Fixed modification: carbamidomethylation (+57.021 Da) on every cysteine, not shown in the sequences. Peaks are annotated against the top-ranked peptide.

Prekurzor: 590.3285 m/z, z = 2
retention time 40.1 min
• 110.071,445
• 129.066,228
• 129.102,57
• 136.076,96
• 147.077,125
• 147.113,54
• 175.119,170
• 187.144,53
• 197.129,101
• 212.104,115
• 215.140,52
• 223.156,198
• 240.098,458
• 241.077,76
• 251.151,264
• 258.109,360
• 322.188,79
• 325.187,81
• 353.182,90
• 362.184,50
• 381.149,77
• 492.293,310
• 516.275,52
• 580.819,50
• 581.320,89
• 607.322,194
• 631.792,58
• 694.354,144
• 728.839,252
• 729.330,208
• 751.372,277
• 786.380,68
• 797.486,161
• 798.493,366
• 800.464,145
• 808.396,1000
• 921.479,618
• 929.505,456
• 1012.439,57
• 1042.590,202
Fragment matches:
* 929.505 = y9
* 110.071 = H immonium
* 251.151 = b2
* 1042.590 = y10
* 223.156 = a2
* 175.119 = y1
* 800.464 = y8
* 581.320 = p-H2O²⁺
* 362.184 = b3-H2O
Candidate: HLEAAALLGER
Conf.: probable, 85%
Chemical formula: C51H86N16O16
Calculated mass: 1178.6408 Da
Mass error: +1.4 ppm
Bonds covered: 4 of 10
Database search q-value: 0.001
Neutral mass: 1178.642 Da

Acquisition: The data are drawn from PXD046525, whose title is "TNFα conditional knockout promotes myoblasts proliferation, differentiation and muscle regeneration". Origin (species): Mus musculus. The study asks how loss of TNFα in muscle affects myoblast differentiation and which proteins in the TNFα pathway change. Primary myoblasts from floxed control and TNFα conditional knockout mice were differentiated for 2 days, and their nuclear and cytoplasmic proteins were profiled separately. Sample details: material: primary myoblasts; genotype: floxed control (Tnf flox); time: 2 days differentiation; extract: cytoplasmic protein fraction. Protein cleavage by trypsin. Tandem mass spectra were obtained on Orbitrap Exploris 480 by means of HCD fragmentation.